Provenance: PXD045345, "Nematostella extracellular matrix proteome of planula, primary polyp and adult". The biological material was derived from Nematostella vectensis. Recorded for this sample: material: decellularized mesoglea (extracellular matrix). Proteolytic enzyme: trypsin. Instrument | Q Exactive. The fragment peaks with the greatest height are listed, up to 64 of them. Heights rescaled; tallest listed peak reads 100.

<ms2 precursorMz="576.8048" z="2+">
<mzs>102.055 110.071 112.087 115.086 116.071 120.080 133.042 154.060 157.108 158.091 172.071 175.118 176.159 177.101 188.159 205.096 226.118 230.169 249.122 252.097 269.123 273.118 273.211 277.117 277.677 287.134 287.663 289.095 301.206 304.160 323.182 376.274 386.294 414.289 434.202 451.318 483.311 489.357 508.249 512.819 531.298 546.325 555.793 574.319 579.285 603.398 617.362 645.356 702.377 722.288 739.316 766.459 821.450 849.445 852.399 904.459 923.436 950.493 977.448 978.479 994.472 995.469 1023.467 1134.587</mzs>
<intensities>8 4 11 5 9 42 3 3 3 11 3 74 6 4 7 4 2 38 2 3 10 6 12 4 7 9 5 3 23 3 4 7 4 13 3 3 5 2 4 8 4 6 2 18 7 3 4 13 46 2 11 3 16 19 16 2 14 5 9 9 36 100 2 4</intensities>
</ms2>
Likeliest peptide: (tmt)-ALC(cam)AGFER
Match confidence: almost certain
Not ruled out: none
Modified residues: a TMT 6/10/11-plex tag on the N-terminus and carbamidomethylation on C3
Theoretical neutral mass: 1151.5960 Da
Error: -0.8 ppm
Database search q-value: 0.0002
Precursor neutral mass: 1151.595 Da
Stretches of unproven order: none
Assignments: 102.055 imm E, 112.087 imm R-NH3, 120.080 imm F, 133.042 imm C(cam), 157.108 y1-H2O, 158.091 y1-NH3, 175.118 y1, 177.101 int(GF-CO), 205.096 int(GF), 230.169 intact tag, 249.122 int(FE-CO), 273.211 a1, 277.117 int(FE), 287.134 y2-NH3, 289.095 int(C(cam)AG), 301.206 b1, 304.160 y2, 386.294 a2, 414.289 b2, 434.202 y3-NH3, 508.249 y4, 546.325 a3, 574.319 b3, 579.285 y5, 617.362 a4, 645.356 b4, 702.377 b5, 722.288 y6-NH3, 739.316 y6, 821.450 a6, 849.445 b6, 852.399 y7, 950.493 a7, 978.479 b7